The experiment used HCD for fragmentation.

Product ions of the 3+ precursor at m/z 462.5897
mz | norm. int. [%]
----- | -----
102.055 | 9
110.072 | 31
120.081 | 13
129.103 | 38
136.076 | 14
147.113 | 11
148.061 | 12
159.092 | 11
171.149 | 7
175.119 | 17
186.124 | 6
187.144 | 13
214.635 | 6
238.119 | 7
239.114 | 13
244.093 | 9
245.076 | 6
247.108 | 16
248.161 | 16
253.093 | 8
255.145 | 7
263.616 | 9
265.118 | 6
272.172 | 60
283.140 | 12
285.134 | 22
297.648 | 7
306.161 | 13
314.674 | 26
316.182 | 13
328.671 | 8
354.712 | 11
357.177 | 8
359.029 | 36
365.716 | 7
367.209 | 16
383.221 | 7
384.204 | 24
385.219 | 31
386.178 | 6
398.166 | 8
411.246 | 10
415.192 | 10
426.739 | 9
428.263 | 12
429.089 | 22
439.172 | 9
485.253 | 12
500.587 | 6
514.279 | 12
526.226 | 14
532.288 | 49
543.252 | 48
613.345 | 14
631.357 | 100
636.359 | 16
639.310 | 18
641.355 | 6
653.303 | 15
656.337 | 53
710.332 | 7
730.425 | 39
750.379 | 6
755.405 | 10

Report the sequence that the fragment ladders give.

With a charge of 3+, the precursor at m/z 462.5897 amounts to 1384.747 Da as a neutral molecule.

The y series goes from the C-terminus, and its starting value is water plus a proton (19.018):
y1 147.113: +128.095 = K
y2 248.161: +101.048 = T
y3 385.219: +137.058 = H
y4 532.288: +147.069 = F
y5 631.357: +99.069 = V
y6 730.425: +99.068 = V
From the final y ion to the full peptide (MH+): 655.33 = a gap of unknown composition

Reading the b ions from the N-terminus, with a proton (1.007) as the start:
b(n) 415.192: +414.185 = a gap of unknown composition
b(n) 543.252: +128.060 = Q
b(n) 656.337: +113.085 = L/I
b(n) 755.405: +99.068 = V

Result: (414.185 Da)QLVVFHTK, incomplete where a mass is shown. L is written for L/I.

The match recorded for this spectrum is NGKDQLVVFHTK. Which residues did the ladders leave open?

414.185 = NGKD (calculated 414.186)
The peptide's calculated mass is 1384.746 Da.

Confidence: 0.99
Fragment assignments:
631.36  y5
272.17  a3
656.34  b6
532.29  y4
543.25  b5
730.43  y6
129.10  y1-H2O
385.22  y3
110.07  imm H
384.20  internal-VFH
285.13  internal-FH
639.31  b6-NH3
248.16  y2
636.36  y11^2
367.21  y3-H2O
613.35  y5-H2O
526.23  b5-NH3
316.18  y5^2
239.11  internal-HT
120.08  imm F
283.14  b3-NH3
514.28  y4-H2O
485.25  internal-VFHT
147.11  y1
755.41  b7
415.19  b4
263.62  b5-NH3^2
244.09  internal-DQ
328.67  b6^2
357.18  internal-DQL
398.17  b4-NH3
365.72  y6^2
186.12  internal-GK